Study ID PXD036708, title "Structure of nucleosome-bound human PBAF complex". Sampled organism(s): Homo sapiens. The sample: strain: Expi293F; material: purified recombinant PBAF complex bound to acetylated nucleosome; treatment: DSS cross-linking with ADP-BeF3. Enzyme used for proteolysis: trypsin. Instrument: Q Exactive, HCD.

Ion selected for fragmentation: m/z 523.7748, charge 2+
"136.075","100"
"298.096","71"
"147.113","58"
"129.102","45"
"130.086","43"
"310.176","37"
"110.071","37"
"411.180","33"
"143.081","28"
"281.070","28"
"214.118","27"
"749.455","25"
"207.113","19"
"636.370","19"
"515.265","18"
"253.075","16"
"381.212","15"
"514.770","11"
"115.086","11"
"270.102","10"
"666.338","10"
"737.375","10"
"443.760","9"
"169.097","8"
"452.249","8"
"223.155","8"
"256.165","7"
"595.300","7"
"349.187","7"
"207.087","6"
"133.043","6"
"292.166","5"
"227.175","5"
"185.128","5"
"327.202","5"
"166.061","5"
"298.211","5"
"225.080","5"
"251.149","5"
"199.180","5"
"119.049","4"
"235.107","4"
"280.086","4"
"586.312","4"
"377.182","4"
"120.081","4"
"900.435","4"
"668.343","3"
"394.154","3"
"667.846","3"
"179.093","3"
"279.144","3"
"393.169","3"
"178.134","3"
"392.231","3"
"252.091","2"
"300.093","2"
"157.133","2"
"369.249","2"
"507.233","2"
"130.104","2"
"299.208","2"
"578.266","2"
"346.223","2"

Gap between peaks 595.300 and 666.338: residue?
Between the peaks lies a gap of 71.038, matching alanine (A), for which the residue mass is 71.037.

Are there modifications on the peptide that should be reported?
Yes: carbamidomethylation on C1.

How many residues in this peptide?
A total of 9 residues.

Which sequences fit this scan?
1. C(+57.02)HILAAAYK (confident, 99%)

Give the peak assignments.
147.113 y1 +K; 310.176 y2 +Y; 381.212 y3 +A; 452.249 y4 +A; 636.370 y6 +LA; 749.455 y7 +I; 443.760 y8 2+ +H; 298.096 b2 +C(+57.02)H; 411.180 b3 +I; 595.300 b5 +LA; 666.338 b6 +A; 737.375 b7 +A; 900.435 b8 +Y; 129.102 y1-H2O; 130.086 y1-NH3; 292.166 y2-H2O; 280.086 b2-H2O; 393.169 b3-H2O; 133.043 a1; 270.102 a2; 514.770 prec-H2O 2+; 515.265 prec-NH3 2+; 115.086 internal-AA-CO; 143.081 internal-AA; 157.133 internal-LA-CO; 185.128 internal-LA; 199.180 internal-IL-CO; 207.113 internal-AY-CO; 214.118 internal-AAA; 223.155 internal-HI-CO; 227.175 internal-IL; 235.107 internal-AY; 251.149 internal-HI; 256.165 internal-LAA; 298.211 internal-ILA; 327.202 internal-LAAA; 369.249 internal-ILAA; 377.182 internal-AAAY; 110.071 H immonium; 136.075 Y immonium; 130.104 y1-H2O 13C